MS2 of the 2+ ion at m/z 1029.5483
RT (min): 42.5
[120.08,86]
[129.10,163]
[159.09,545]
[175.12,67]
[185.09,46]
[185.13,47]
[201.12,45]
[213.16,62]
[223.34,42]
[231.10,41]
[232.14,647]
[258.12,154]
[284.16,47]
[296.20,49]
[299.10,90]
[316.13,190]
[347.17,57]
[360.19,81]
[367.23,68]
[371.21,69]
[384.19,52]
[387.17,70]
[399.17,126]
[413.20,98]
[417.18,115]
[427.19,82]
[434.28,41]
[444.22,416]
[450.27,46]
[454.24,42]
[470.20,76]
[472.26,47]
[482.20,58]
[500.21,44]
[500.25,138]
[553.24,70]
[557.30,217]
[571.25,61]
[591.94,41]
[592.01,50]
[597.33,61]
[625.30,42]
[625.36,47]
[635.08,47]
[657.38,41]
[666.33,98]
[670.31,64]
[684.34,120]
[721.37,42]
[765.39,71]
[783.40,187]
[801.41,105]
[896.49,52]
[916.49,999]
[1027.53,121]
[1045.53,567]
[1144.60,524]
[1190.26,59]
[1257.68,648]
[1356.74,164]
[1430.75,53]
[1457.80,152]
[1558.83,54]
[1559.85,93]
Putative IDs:
1. LAWETTVLVEPYVLPDGR [0.99]
Formula: C96H148N22O28 | Calculated mass: 2057.0833 Da | Precursor error: -0.6 ppm | Matched intensity: 78% | Backbone bonds with an ion: 14 of 17 | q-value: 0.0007 | Measured neutral mass: 2057.082 Da
Fragment annotation:
imm(W) 159.09
y1 175.12
b2 185.13
int. TV 201.12
int. VL 213.16
int. ET 231.10
y2 232.14
int. AW 258.12
int. WE 316.13
y3 347.17
int. PYV 360.19
b3 371.21
int. AWE 387.17
int. WET-H2O 399.17
int. WET 417.18
y4-NH3 427.19
y4 444.22
a4 472.26
b4 500.25
y5 557.30
b6-H2O 684.34
b7-H2O 783.40
b7 801.41
b8-H2O 896.49
y8 916.49
y9-H2O 1027.53
y9 1045.53
y10 1144.60
y11 1257.68
y12 1356.74
y13 1457.80
y14 1558.83

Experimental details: Proteins were proteolysed with trypsin. Note that the instrument was Orbitrap Fusion.